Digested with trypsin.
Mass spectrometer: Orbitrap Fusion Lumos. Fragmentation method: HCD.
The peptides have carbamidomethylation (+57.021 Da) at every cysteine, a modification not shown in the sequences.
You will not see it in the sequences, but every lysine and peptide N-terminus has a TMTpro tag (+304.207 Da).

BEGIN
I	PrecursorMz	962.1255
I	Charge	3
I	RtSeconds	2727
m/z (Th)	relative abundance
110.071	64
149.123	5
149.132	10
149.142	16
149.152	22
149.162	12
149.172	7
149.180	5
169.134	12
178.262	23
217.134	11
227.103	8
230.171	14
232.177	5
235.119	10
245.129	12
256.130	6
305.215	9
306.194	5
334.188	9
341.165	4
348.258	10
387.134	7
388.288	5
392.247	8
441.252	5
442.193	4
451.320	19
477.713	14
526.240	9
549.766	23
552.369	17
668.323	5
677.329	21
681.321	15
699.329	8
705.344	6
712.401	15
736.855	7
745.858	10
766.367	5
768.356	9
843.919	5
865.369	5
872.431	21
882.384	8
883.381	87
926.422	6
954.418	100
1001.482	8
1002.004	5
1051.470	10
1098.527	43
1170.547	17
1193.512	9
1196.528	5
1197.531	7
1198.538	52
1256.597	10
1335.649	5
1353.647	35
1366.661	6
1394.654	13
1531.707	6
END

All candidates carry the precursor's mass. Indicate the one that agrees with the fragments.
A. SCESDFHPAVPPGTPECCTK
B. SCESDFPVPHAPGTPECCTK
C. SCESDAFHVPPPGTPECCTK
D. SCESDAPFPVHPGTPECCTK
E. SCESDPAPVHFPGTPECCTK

D
Number of matched b and y ions: 16 for A, 16 for B, 17 for C, 22 for D and 17 for E.

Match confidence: confident, 99%
Peak assignments: 451.320 y1, 552.369 y2, 712.401 y3, 872.431 y4, 1001.482 y5, 1098.527 y6, 549.766 y6 2+, 1256.597 y8, 1353.647 y9, 677.329 y9 2+, 745.858 y10 2+, 843.919 y12 2+, 392.247 b1, 681.321 b3, 768.356 b4, 883.381 b5, 954.418 b6, 1051.470 b7, 1198.538 b8, 1394.654 b10, 1531.707 b11, 766.367 b11 2+, 1335.649 y9-H2O, 668.323 y9-H2O 2+, 736.855 y10-H2O 2+, 865.369 b5-H2O, 926.422 a6, 1170.547 a8, 1366.661 a10, 217.134 int PF-CO, 227.103 int PE, 235.119 int HP, 245.129 int PF, 256.130 int PGT, 334.188 int PVH, 387.134 int PEC, 441.252 int PFPV, 110.071 imm(H), 305.215 tag ion